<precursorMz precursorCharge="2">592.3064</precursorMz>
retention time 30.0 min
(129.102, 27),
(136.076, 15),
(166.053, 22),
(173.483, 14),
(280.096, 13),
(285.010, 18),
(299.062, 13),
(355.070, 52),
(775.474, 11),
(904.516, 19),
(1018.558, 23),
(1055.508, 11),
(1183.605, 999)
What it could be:
- KLKEIYENM[Oxidation]: 90%
PTMs: oxidation on M9 | Monoisotopic mass: 1182.5955 Da | Precursor mass error: +2.4 ppm | Intensity explained: 90% | Bond coverage: 4 of 8 | From protein: 26S proteasome non-ATPase regulatory subunit 2 (PSMD2, Q13200) | Taxon: Homo sapiens | Order taken from the database: L2-Y6
Peak assignments:
imm(Y)	136.076
y1	166.053
y2	280.096
b6	775.474
b7	904.516
b8	1018.558
y8	1055.508
precursor	1183.605

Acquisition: Organism of origin: Homo sapiens. Recorded for this sample: run type: fraction series; strain: SK-N-MC expressing HLA-A*02:01; material: cells; health: Ewing sarcoma; treatment: untreated; extract: HLA class I peptides (bb7.2 immunoprecipitation); fraction: 8. The peptides were analyzed without enzymatic digestion. Acquisition instrument: Orbitrap Fusion.